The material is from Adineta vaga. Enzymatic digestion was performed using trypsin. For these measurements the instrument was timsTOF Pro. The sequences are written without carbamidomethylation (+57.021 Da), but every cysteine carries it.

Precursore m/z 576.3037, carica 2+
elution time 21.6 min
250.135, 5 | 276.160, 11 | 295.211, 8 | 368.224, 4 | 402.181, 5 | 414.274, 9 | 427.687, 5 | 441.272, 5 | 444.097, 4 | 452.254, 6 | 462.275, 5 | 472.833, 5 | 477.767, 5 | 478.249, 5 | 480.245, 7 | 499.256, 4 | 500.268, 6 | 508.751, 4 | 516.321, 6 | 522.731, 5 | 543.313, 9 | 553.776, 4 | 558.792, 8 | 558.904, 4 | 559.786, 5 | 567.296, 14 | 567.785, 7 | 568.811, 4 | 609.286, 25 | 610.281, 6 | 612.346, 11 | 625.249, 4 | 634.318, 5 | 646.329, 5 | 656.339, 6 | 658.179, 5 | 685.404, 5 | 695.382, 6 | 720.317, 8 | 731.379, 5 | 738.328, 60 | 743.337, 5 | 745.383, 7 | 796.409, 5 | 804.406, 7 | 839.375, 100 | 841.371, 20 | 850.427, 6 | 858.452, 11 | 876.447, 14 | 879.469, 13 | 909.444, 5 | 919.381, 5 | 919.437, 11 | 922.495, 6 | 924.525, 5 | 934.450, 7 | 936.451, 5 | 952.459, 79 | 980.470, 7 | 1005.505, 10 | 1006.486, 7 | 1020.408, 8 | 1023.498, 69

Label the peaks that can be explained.
* 478.249 = y4
* 609.286 = y5 +M
* 738.328 = y6 +E
* 839.375 = y7 +T
* 952.459 = y8 +L
* 1023.498 = y9 +A
* 414.274 = b4
* 543.313 = b5 +E
* 720.317 = y6-H2O
* 934.450 = y8-H2O
* 295.211 = b3-H2O
* 656.339 = b6-H2O
* 567.296 = parent-H2O^2
* 567.785 = parent-NH3^2

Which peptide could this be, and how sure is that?
KALTEMAMTR, probability 99%

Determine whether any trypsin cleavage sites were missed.
1 found, after K1.

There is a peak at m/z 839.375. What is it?
Ion: y7. m/z: 839.375. Corresponds to the last 7 residues (TEMAMTR), charge 1+.

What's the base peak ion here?
That peak, m/z 839.375, is y7: the last 7 residues (TEMAMTR), charge 1+.